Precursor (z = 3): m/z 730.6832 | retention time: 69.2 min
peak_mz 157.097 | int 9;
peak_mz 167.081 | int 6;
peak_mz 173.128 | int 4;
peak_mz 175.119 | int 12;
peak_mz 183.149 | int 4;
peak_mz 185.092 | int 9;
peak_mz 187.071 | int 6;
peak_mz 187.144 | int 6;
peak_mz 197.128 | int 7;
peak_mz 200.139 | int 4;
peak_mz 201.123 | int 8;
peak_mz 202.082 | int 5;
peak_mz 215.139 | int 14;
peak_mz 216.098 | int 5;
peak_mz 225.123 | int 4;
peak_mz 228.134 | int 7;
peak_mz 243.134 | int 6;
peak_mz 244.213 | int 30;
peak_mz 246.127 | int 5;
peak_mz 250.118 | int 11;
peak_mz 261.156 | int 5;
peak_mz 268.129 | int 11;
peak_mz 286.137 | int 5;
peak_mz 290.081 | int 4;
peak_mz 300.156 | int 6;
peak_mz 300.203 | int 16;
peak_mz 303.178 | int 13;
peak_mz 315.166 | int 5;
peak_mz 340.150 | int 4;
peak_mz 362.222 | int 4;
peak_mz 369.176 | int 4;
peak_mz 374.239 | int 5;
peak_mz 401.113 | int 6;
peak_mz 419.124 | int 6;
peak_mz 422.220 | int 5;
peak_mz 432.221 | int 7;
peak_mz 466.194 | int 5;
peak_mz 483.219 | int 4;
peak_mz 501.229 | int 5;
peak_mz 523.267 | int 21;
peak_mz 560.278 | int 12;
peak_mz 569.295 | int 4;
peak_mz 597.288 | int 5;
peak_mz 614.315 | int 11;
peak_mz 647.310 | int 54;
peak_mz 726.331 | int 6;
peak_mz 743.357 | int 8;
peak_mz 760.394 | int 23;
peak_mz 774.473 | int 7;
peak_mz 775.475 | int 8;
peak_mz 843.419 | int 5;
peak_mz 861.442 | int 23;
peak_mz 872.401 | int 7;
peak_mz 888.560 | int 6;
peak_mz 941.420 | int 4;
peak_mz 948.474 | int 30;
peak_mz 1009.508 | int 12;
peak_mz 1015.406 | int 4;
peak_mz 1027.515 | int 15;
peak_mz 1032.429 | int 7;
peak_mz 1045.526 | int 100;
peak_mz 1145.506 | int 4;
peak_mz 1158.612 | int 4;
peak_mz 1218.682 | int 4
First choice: ADLSNLEEC[Carbamidomethyl]LPSTLSQEQR (0.99)
Monoisotopic mass: 2189.0270 Da
Mass error: +0.3 ppm
Residues the ladder does not order: A1-D2, S4-N5
Assigned peaks:
ion	m/z
internal PS-CO	157.097
internal PS-H2O	167.081
internal LS-CO	173.128
y(1)	175.119
internal PS	185.092
b(2)	187.071
internal TL-CO	187.144
internal TL-H2O	197.128
internal NL-CO	200.139
internal LS	201.123
internal SN	202.082
internal TL	215.139
internal SQ	216.098
internal LE-H2O	225.123
internal NL	228.134
internal LE	243.134
internal PST-H2O	268.129
internal PST	286.137
internal EC[Carbamidomethyl]	290.081
b(3)	300.156
y(2)	303.178
internal LSN	315.166
b(4)-H2O	369.176
internal EEC[Carbamidomethyl]-H2O	401.113
internal EEC[Carbamidomethyl]	419.124
y(7)-H2O++	422.220
y(3)	432.221
b(5)-H2O	483.219
b(5)	501.229
y(9)++	523.267
y(4)	560.278
b(6)-NH3	597.288
b(6)	614.315
y(5)	647.310
b(7)-NH3	726.331
b(7)	743.357
y(6)	760.394
y(7)	861.442
b(8)	872.401
y(8)	948.474
b(9)-NH3	1015.406
y(9)-H2O	1027.515
b(9)	1032.429
y(9)	1045.526
b(10)	1145.506
y(10)	1158.612

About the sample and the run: The sample derives from Entamoeba histolytica HM-1:IMSS. The sample: strain: HM-1:IMSS; material: trophozoites; genotype: empty vector (pEhEx-HA mock); treatment: DSP crosslinking; medium: BIS medium; extract: anti-HA co-immunoprecipitation eluate. For digestion, trypsin was used. The instrument used was Orbitrap Fusion Lumos.